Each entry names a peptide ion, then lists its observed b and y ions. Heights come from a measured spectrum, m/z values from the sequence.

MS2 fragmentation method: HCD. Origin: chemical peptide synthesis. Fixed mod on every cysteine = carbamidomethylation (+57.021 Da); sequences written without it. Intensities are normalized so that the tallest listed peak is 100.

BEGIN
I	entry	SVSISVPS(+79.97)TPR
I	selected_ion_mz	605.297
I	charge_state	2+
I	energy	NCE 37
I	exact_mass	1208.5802
187.108 = 100 b2
274.140 = 74 b3
175.119 = 61 y1
823.371 = 27 y7
272.172 = 25 y2
373.219 = 18 y3
319.139 = 15 y5^2
1023.487 = 10 y9
END

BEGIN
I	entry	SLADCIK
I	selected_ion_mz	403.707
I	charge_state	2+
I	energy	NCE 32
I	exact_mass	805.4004
606.292 = 100 y5
420.228 = 24 y3
201.123 = 22 b2
535.254 = 18 y4
260.197 = 14 y2
147.113 = 9 y1
719.376 = 3 y6
END

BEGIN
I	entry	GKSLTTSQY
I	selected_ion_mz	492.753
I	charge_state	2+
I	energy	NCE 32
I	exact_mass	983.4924
182.081 = 100 y1
186.124 = 34 b2
386.240 = 17 b4
487.287 = 15 b5
588.335 = 15 b6
803.426 = 14 b8
310.140 = 13 y2
675.367 = 11 b7
273.156 = 8 b3
397.172 = 7 y3
338.187 = 4 b7^2
END

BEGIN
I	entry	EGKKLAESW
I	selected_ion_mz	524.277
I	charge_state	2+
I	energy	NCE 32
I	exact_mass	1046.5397
205.097 = 100 y1
292.129 = 92 y2
843.457 = 31 b8
756.425 = 24 b7
459.756 = 17 y8^2
733.388 = 15 y6
627.382 = 13 b6
422.232 = 9 b8^2
556.345 = 8 b5
861.483 = 7 y7
431.245 = 6 y7^2
443.261 = 5 b4
918.504 = 4 y8
421.172 = 3 y3
315.166 = 2 b3
492.209 = 2 y4
END

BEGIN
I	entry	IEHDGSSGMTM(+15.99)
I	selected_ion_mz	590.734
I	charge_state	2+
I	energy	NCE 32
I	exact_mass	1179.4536
166.053 = 100 y1
267.101 = 63 y2
783.327 = 27 b8
914.367 = 25 b9
380.193 = 11 b3
495.220 = 11 b4
1015.415 = 11 b10
639.273 = 9 b6
552.241 = 4 b5
398.141 = 3 y3
726.305 = 3 b7
801.275 = 3 y8
END

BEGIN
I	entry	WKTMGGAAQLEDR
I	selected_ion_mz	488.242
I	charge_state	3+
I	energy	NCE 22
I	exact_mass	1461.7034
532.273 = 100 y4
419.188 = 60 y3
660.331 = 55 y5
732.350 = 45 b7
402.197 = 22 b8^2
466.226 = 22 b9^2
803.387 = 21 b8
330.669 = 17 y5^2
366.188 = 17 y6^2
366.679 = 15 b7^2
931.445 = 15 b9
731.368 = 14 y6
290.146 = 13 y2
266.640 = 11 y4^2
522.768 = 7 b10^2
175.119 = 6 y1
638.819 = 6 y12^2
315.182 = 4 b2
458.728 = 3 y9^2
916.448 = 3 y9
547.270 = 2 b4
574.772 = 2 y11^2
END

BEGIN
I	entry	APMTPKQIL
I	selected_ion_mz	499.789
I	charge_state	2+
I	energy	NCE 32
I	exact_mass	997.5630
132.102 = 100 y1
598.392 = 89 y5
754.392 = 59 b7
169.097 = 53 b2
464.270 = 49 y8^2
626.333 = 37 b6
699.440 = 34 y6
867.476 = 33 b8
830.480 = 31 y7
245.186 = 27 y2
401.185 = 21 b4
501.340 = 15 y4
END

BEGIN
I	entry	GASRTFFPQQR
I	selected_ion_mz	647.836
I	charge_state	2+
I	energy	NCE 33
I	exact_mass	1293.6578
767.383 = 100 b7
528.289 = 98 y4
175.119 = 79 y1
923.473 = 67 y7
675.357 = 51 y5
822.426 = 43 y6
372.199 = 31 b4
992.495 = 29 b9
1120.553 = 26 b10
620.315 = 24 b6
303.178 = 13 y2
432.722 = 11 b8^2
129.066 = 10 b2
473.247 = 9 b5
216.098 = 7 b3
583.807 = 7 y9^2
540.291 = 6 y8^2
431.236 = 5 y3
619.325 = 5 y10^2
496.751 = 4 b9^2
560.780 = 4 b10^2
864.436 = 4 b8
384.195 = 3 b7^2
462.240 = 2 y7^2
END

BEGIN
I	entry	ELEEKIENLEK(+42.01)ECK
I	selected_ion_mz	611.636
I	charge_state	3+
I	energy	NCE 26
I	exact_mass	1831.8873
606.292 = 100 y4
735.334 = 99 y5
795.888 = 95 y12^2
731.366 = 44 y11^2
962.461 = 32 y7
666.845 = 28 y10^2
307.143 = 24 y2
848.418 = 24 y6
424.713 = 21 y6^2
436.186 = 21 y3
243.134 = 18 b2
368.171 = 9 y5^2
852.430 = 9 y13^2
1091.504 = 9 y8
147.113 = 8 y1
303.649 = 8 y4^2
985.484 = 8 b8
1204.588 = 6 y9
481.734 = 5 y7^2
614.309 = 5 b10^2
602.798 = 4 y9^2
629.314 = 3 b5
1227.610 = 3 b10
372.177 = 2 b3
546.255 = 2 y8^2
742.398 = 2 b6
871.441 = 1 b7
END

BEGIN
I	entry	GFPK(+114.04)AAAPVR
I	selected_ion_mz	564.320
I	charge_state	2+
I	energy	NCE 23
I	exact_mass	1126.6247
462.275 = 100 y8^2
923.542 = 6 y8
584.352 = 4 y6
371.240 = 3 y3
442.277 = 3 y4
513.314 = 3 y5
205.097 = 2 b2
544.288 = 2 b4
686.362 = 2 b6
757.399 = 2 b7
615.325 = 1 b5
END

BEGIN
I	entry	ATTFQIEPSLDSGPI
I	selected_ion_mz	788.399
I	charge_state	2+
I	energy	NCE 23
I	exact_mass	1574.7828
785.404 = 100 y8
229.155 = 43 y2
914.447 = 37 y9
791.393 = 31 b7
662.351 = 23 b6
286.176 = 10 y3
1347.643 = 10 b13
549.267 = 9 b5
488.235 = 7 y5
373.208 = 6 y4
1027.531 = 5 y10
1290.621 = 4 b12
421.208 = 3 b4
601.319 = 3 y6
688.351 = 3 y7
1088.562 = 3 b10
END

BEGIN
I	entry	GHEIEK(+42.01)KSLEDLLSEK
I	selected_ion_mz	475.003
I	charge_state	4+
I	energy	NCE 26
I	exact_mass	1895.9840
654.825 = 100 b11^2
476.271 = 59 y4
363.187 = 54 y3
147.113 = 18 y1
711.367 = 16 b12^2
195.088 = 13 b2
597.312 = 12 b10^2
736.362 = 12 b6
324.130 = 11 b3
437.214 = 9 b4
532.790 = 9 b9^2
589.356 = 8 y5
704.383 = 8 y6
566.257 = 6 b5
238.639 = 5 y4^2
276.155 = 5 y2
864.457 = 4 b7
295.181 = 1 y5^2
432.732 = 1 b7^2
END